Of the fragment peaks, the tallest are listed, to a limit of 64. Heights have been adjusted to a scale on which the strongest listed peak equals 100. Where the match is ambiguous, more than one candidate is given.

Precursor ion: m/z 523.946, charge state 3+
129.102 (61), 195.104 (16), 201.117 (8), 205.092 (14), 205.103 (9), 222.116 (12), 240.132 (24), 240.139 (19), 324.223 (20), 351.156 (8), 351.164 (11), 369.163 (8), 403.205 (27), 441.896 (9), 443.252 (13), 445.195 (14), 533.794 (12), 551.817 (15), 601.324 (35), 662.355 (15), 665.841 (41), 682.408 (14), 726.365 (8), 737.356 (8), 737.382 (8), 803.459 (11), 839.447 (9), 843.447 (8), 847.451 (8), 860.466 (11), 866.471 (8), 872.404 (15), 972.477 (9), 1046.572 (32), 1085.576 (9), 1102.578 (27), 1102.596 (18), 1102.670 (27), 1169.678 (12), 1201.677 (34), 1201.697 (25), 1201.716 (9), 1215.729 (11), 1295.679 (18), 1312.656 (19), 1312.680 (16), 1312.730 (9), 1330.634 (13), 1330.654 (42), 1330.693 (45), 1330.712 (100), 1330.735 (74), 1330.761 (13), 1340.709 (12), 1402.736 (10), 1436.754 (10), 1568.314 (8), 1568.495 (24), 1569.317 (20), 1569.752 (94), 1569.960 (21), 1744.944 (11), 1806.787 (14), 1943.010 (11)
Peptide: (-17.03)-QKEVLERTRAELD
Assignment confidence: high, 99%
Modifications: cyclisation to pyroglutamate on the N-terminus
Formula: C66H112N20O24
Monoisotopic mass: 1568.8158 Da
Matched intensity: 26%
Cleavages seen: 7 of 12
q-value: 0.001
From protein: HLA class II histocompatibility antigen, DQ beta 1 chain (HLA-DQB1, P01920)
Precursor neutral mass: 1568.816 Da
Peak identities:
129.102 61 none
195.104 16 none
201.117 8 none
205.092 14 none
205.103 9 none
222.116 12 b2-H2O
240.132 24 b2
240.139 19 none
324.223 20 none
351.156 8 none
351.164 11 b3-H2O
369.163 8 b3
403.205 27 none
441.896 9 none
443.252 13 none
445.195 14 none
533.794 12 none
551.817 15 y9^2+
601.324 35 y10^2+
662.355 15 b11^2+
665.841 41 y11^2+
682.408 14 none
726.365 8 none
737.356 8 none
737.382 8 none
803.459 11 none
839.447 9 none
843.447 8 y7-NH3
847.451 8 none
860.466 11 y7
866.471 8 b7
872.404 15 none
972.477 9 y8-NH3
1046.572 32 none
1085.576 9 y9-NH3
1102.578 27 y9
1102.596 18 none
1102.670 27 none
1169.678 12 none
1201.677 34 y10
1201.697 25 none
1201.716 9 none
1215.729 11 none
1295.679 18 none
1312.656 19 none
1312.680 16 y11-H2O
1312.730 9 none
1330.634 13 none
1330.654 42 none
1330.693 45 y11
1330.712 100 none
1330.735 74 none
1330.761 13 none
1340.709 12 none
1402.736 10 none
1436.754 10 b12
1568.314 8 none
1568.495 24 none
1569.317 20 none
1569.752 94 none
1569.960 21 none
1744.944 11 none
1806.787 14 none
1943.010 11 none

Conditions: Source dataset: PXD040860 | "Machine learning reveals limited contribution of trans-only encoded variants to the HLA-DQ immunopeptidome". Source organism: Homo sapiens. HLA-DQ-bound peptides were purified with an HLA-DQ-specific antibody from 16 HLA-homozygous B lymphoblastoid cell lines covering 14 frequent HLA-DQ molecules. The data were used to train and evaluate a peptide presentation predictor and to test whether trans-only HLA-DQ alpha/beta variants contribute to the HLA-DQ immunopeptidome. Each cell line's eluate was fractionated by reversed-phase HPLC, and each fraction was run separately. Conditions of this sample: run type: fraction series; strain: IHW09031; material: HLA-homozygous B lymphoblastoid cells; medium: RPMI with 15% fetal bovine serum and sodium pyruvate; extract: HLA-DQ-bound peptides (SPVL3 antibody affinity eluate); fraction: RP-HPLC fraction 20. Digestion enzyme: none used. Acquired on TripleTOF 5600.